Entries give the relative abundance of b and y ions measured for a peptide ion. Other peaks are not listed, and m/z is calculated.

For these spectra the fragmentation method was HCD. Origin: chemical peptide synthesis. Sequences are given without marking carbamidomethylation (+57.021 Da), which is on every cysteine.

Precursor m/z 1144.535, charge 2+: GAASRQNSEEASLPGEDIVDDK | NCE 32
147.113 <10%> <y(1)>
262.140 <40%> <y(2)>
377.167 <30%> <y(3)>
443.236 <6%> <b(5)>
476.235 <26%> <y(4)>
571.295 <4%> <b(6)>
589.319 <22%> <y(5)>
594.766 <2%> <b(12)++>
685.338 <4%> <b(7)>
704.346 <8%> <y(6)>
772.370 <4%> <b(8)>
833.389 <2%> <y(7)>
890.410 <4%> <y(8)>
901.412 <12%> <b(9)>
987.463 <90%> <y(9)>
1030.455 <18%> <b(10)>
1071.483 <4%> <b(21)++>
1080.506 <6%> <y(20)++>
1100.547 <10%> <y(10)>
1101.492 <18%> <b(11)>
1187.579 <6%> <y(11)>
1188.524 <20%> <b(12)>
1258.616 <6%> <y(12)>
1301.608 <100%> <b(13)>
1455.682 <4%> <b(15)>
1584.725 <6%> <b(16)>
1699.752 <22%> <b(17)>
1812.836 <6%> <b(18)>
1911.904 <4%> <b(19)>

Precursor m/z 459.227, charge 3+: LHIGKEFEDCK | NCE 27
147.113 <7%> <y(1)>
251.150 <100%> <b(2)>
307.143 <74%> <y(2)>
339.700 <4%> <b(6)++>
349.644 <6%> <y(5)++>
364.234 <17%> <b(3)>
413.235 <4%> <b(7)++>
477.756 <1%> <b(8)++>
478.213 <10%> <y(7)++>
506.724 <39%> <y(8)++>
535.269 <19%> <b(9)++>
549.351 <3%> <b(5)>
551.213 <14%> <y(4)>
563.266 <85%> <y(9)++>
631.795 <20%> <y(10)++>
698.281 <19%> <y(5)>
827.324 <12%> <y(6)>
1012.440 <7%> <y(8)>

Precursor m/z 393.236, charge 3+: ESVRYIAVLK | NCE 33
147.113 <82%> <y(1)>
260.197 <100%> <y(2)>
359.265 <23%> <y(3)>
430.302 <74%> <y(4)>
431.779 <8%> <y(7)++>
472.251 <8%> <b(4)>
481.313 <5%> <y(8)++>
524.829 <5%> <y(9)++>
543.386 <5%> <y(5)>
635.315 <5%> <b(5)>

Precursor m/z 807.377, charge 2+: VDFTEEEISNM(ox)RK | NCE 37
147.113 <4%> <y(1)>
215.103 <91%> <b(2)>
303.214 <17%> <y(2)>
362.171 <38%> <b(3)>
450.249 <6%> <y(3)>
463.219 <20%> <b(4)>
564.292 <22%> <y(4)>
576.272 <13%> <y(9)++>
592.261 <6%> <b(5)>
626.796 <17%> <y(10)++>
651.324 <100%> <y(5)>
721.304 <4%> <b(6)>
757.843 <12%> <y(12)++>
764.408 <58%> <y(6)>
893.451 <49%> <y(7)>
1022.494 <58%> <y(8)>
1151.536 <36%> <y(9)>
1252.584 <26%> <y(10)>

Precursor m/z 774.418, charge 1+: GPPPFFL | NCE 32
155.081 <47%> <b(2)>
252.134 <27%> <b(3)>
279.170 <6%> <y(2)>
349.187 <5%> <b(4)>
496.255 <10%> <b(5)>
523.292 <7%> <y(4)>
620.344 <100%> <y(5)>
643.324 <18%> <b(6)>
717.397 <7%> <y(6)>